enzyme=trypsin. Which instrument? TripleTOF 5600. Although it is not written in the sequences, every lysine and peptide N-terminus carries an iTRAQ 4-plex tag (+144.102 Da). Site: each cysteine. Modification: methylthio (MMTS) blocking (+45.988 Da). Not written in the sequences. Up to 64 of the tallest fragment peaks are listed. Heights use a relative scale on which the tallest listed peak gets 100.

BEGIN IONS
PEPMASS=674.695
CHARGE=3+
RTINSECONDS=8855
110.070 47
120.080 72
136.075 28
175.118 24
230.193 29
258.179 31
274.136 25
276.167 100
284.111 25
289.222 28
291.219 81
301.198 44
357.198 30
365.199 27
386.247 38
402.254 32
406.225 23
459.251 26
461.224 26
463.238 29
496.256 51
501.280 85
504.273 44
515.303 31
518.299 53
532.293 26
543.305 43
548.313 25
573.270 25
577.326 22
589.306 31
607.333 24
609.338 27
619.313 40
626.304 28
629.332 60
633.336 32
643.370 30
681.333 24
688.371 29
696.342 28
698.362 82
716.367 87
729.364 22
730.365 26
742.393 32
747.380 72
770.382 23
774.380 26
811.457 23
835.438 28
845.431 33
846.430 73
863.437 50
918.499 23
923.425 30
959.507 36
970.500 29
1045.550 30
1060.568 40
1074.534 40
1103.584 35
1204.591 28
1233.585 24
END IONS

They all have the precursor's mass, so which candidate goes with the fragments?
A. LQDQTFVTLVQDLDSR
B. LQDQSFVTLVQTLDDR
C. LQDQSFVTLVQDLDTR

Option: C; peptide: LQDQSFVTLVQDLDTR. The b and y ions that match come to 4 for A, 10 for B and 12 for C.

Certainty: high, 99%
Ion assignments: imm(F) at 120.080, y1 at 175.118, y2 at 276.167, b2 at 386.247, b3 at 501.280, y4 at 504.273, y5 at 619.313, b4 at 629.332, y12-H2O 2+ at 688.371, b5-H2O at 698.362, b5 at 716.367, y6-H2O at 729.364, a6 at 835.438, b6-H2O at 845.431, y7 at 846.430, b6 at 863.437, y8 at 959.507, b8-H2O at 1045.550, y9 at 1060.568